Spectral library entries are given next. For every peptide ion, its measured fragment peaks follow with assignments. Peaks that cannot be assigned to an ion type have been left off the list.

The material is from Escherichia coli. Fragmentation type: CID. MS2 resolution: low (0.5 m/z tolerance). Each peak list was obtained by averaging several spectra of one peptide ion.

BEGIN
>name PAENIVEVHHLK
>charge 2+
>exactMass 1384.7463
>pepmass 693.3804
# mz  I  assignment
298.00  105  b3
397.40  215  y3
412.20  157  b4
497.30  237  a5
508.20  180  b5-NH3
516.50  68  y4-H2O
525.20  393  b5
526.20  129  b5 iso1
534.30  351  y4
609.70  333  y10++
645.00  197  y11++
735.50  70  b7-H2O
736.30  90  b7-NH3
753.50  154  b7
762.50  621  y6
763.50  322  y6 iso1
843.60  65  y7-H2O
852.50  177  b8
861.50  999  y7
862.60  500  y7 iso1
974.60  82  y8
1126.50  185  b10
1127.60  135  b10 iso1
1217.90  125  y10
1239.70  145  b11
END
ID confidence: very strong, 99%

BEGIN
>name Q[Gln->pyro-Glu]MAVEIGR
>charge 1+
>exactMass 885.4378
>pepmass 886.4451
# mz  I  assignment
286.10  24  a3
314.10  160  b3
328.20  132  y3-NH3
345.20  999  y3
385.00  406  a4
413.00  658  b4
414.00  94  b4 iso1
474.30  101  y4
542.00  476  b5
543.10  80  b5 iso1
573.30  132  y5
574.20  26  y5 iso1
644.30  218  y6
645.40  42  y6 iso1
868.30  631  precursor-H2O
END
ID confidence: very strong, 99%

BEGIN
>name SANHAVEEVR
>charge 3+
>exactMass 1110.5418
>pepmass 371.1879
# mz  I  assignment
131.10  44  a2
159.10  56  b2
175.20  43  y1
241.20  54  b5++
267.00  210  y4++
274.30  97  y2
290.70  59  b6++
403.30  188  y3
404.30  32  y3 iso1
468.50  188  y8-H2O++
477.30  999  y8++
481.20  46  b5
482.20  14  b5 iso1
512.80  168  y9++
532.20  330  y4
533.20  61  y4 iso1
580.30  85  b6
581.30  20  b6 iso1
631.40  39  y5
702.40  27  y6
709.30  18  b7
END
ID confidence: very strong, 99%